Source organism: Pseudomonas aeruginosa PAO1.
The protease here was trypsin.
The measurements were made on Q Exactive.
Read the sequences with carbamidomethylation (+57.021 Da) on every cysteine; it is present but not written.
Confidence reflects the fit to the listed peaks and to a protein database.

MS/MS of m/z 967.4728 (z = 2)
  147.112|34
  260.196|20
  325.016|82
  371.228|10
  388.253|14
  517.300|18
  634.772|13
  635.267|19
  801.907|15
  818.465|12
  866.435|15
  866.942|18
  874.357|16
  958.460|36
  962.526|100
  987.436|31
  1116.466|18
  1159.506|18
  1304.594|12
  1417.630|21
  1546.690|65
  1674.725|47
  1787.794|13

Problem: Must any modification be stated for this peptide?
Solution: No, there is none to report.

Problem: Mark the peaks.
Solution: 147.112 -> y1, 260.196 -> y2, 388.253 -> y3, 517.300 -> y4, 818.465 -> y7, 801.907 -> y13^2, 866.435 -> y14^2, 874.357 -> b7, 987.436 -> b8, 1116.466 -> b9, 1417.630 -> b12, 1546.690 -> b13, 1674.725 -> b14, 1787.794 -> b15, 371.228 -> y3-17, 958.460 -> precursor-18^2, 866.942 -> y14^2 M+1

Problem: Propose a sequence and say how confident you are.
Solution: SDEERQEIETSLEQLK (confident, 99%)

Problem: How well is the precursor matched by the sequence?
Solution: Theory gives m/z 967.4711; the error is then +1.8 ppm.

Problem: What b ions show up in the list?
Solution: b7, b8, b9, b12, b13, b14 and b15.

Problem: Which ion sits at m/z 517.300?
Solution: Ion: y4. m/z: 517.300. Corresponds to the last 4 residues (EQLK), charge 1+.

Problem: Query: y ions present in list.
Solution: y1, y2, y3, y4, y7, y13 and y14.